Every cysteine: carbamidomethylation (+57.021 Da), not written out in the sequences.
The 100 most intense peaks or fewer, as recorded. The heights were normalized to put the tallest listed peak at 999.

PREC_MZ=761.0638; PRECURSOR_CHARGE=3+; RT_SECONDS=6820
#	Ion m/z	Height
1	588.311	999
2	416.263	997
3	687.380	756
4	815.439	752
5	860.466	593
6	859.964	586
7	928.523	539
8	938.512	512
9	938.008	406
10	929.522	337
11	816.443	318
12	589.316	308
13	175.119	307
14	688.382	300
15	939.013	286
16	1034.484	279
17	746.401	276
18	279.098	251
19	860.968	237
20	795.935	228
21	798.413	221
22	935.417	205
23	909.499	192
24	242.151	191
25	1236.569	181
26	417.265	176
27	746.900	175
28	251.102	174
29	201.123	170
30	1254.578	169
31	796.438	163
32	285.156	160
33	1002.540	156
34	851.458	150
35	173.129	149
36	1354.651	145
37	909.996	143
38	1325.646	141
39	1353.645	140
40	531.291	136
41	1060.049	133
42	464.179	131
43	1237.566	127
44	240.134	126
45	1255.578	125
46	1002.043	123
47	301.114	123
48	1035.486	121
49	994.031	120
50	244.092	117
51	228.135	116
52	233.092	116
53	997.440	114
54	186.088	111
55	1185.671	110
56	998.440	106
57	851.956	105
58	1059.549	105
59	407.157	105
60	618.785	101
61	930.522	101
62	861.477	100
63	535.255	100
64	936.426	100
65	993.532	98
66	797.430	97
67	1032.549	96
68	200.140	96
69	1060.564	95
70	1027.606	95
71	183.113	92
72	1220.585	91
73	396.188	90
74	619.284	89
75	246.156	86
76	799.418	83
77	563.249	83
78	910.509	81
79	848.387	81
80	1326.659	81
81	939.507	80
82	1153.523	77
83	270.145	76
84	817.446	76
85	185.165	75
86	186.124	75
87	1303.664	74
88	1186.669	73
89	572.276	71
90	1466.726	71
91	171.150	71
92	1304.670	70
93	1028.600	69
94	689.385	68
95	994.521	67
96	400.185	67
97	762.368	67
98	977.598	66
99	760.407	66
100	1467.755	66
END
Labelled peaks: nothing assigned
Proposed peptide: unidentified
Measured neutral mass: 2280.170 Da

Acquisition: Enzyme used for proteolysis: trypsin. MS instrument: Q Exactive.